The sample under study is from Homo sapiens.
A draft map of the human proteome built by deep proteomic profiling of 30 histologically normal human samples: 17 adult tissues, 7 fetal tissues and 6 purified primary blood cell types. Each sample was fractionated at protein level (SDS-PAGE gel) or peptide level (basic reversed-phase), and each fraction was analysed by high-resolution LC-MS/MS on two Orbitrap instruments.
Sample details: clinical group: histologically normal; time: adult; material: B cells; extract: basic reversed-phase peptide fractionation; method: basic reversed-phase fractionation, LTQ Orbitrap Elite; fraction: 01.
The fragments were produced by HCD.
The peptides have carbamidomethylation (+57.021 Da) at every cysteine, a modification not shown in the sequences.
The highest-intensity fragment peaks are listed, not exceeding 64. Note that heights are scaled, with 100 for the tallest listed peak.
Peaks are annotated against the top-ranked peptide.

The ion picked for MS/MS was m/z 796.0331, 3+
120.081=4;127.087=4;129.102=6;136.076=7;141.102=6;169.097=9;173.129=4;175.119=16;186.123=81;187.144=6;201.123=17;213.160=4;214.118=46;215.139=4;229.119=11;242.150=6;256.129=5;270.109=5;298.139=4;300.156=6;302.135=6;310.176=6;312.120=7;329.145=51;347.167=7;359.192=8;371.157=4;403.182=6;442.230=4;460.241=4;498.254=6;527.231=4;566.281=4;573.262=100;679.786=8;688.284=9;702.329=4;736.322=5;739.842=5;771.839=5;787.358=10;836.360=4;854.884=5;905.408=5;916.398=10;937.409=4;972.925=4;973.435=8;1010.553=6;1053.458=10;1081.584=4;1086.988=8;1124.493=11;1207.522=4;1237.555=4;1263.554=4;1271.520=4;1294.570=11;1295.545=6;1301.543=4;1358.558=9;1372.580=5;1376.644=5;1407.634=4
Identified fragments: [(573.262, "y5"), (186.123, "a2"), (329.145, "b3"), (214.118, "b2"), (201.123, "internal LS"), (175.119, "y1"), (1124.493, "y10"), (1294.570, "y12-CH4SO"), (229.119, "internal DI"), (916.398, "y8"), (787.358, "y7"), (1053.458, "y9"), (1358.558, "y12"), (688.284, "y6"), (1086.988, "y20++"), (679.786, "y12++"), (347.167, "y3"), (312.120, "b3-NH3"), (300.156, "internal DIA"), (403.182, "internal ATTE"), (302.135, "internal TEA"), (739.842, "y14-CH4SO++"), (771.839, "y14++"), (905.408, "y17-CH4SO++"), (736.322, "y13++"), (173.129, "internal LS-CO"), (442.230, "b4"), (527.231, "y9++"), (972.925, "y18++"), (937.409, "y17++"), (1207.522, "y11-CH4SO"), (1271.520, "y11"), (836.360, "y15++")]
Likeliest peptide: NVDIATTEALSM[Oxidation]AHEVDPEGDR
Certainty: near certain, 99%
Could also be: -
Modified residues: oxidation on M12; Molecular formula: C97H156N28O40S; Monoisotopic mass: 2385.0754 Da; Share of listed intensity explained: 75%; Cleavages seen: 17 of 21; From protein: Interferon-induced GTP-binding protein Mx2 (MX2, P20592); Protein positions: 267-288; Residues the ladder does not order: N1-V2, P18-E19, G20-D21